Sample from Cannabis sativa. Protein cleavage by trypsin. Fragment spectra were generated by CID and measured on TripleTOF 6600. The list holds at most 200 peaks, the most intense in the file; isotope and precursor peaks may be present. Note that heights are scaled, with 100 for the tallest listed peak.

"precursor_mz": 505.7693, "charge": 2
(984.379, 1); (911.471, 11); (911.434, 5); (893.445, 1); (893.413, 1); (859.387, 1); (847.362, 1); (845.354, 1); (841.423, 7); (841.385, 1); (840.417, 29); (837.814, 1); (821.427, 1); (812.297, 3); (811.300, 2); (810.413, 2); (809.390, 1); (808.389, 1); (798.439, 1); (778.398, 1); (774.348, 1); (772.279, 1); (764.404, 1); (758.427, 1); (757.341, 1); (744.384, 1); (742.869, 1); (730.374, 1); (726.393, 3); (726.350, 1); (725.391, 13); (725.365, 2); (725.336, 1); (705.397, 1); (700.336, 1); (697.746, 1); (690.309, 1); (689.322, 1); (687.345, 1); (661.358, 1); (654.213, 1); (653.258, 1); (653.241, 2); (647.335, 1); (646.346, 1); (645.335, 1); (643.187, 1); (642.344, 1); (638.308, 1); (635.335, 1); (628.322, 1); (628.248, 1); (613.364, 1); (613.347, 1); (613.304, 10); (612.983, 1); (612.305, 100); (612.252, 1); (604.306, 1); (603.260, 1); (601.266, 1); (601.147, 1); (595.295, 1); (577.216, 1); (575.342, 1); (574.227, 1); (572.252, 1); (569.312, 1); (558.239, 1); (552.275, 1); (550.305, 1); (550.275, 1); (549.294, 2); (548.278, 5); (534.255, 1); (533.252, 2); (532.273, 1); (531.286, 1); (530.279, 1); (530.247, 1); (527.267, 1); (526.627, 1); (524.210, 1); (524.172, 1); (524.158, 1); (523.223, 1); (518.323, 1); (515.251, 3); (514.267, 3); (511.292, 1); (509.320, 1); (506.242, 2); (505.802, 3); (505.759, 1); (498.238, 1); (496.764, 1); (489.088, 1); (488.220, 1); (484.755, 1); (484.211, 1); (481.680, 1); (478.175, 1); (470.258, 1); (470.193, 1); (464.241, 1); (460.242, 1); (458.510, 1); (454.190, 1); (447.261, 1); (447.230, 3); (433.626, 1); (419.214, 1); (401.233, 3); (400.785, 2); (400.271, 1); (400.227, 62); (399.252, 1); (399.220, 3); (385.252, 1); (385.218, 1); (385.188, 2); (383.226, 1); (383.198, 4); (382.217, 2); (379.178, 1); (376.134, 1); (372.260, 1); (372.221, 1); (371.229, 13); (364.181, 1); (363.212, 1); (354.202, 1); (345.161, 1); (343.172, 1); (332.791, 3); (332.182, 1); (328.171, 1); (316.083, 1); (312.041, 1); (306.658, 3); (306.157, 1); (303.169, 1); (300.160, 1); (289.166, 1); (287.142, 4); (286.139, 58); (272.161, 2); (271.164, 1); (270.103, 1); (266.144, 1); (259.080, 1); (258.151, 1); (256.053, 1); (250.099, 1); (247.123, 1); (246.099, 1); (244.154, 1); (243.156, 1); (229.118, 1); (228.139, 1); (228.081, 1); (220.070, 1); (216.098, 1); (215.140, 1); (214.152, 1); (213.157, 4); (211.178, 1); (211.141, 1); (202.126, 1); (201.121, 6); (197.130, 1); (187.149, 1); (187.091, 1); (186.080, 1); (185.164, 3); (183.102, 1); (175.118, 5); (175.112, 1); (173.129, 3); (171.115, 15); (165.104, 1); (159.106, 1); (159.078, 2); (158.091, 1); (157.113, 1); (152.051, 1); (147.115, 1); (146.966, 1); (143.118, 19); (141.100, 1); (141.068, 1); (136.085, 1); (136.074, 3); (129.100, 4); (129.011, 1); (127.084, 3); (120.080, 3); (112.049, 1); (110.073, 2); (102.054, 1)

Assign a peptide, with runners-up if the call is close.
* VADLPDPQR (99%)

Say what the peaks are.
175.12 y(1)+, 400.23 y(3)+, 515.25 y(4)+, 612.31 y(5)+, 306.66 y(5)++, 725.39 y(6)+, 840.42 y(7)+, 171.12 b(2)+, 286.14 b(3)+, 399.22 b(4)+, 158.09 y(1)-NH3+, 382.22 y(3)-H2O+, 383.20 y(3)-NH3+, 498.24 y(4)-NH3+, 893.45 y(8)-H2O+, 447.23 y(8)-H2O++, 143.12 a(2)+, 371.23 a(4)+, 496.76 precursor-H2O++, 201.12 internal DL-CO, 229.12 internal DL, 202.13 internal DL-CO 13C, 287.14 b(3)+ 13C, 401.23 y(3)+ 13C, 613.30 y(5)+ 13C, 726.39 y(6)+ 13C, 841.42 y(7)+ 13C

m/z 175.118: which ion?
It is y(1)+ at m/z 175.118: the last residue (R), charge 1+.

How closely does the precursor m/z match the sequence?
The computed m/z is 505.7669; the error is therefore +4.7 ppm.

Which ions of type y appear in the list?
y1, y3, y4, y5, y6 and y7.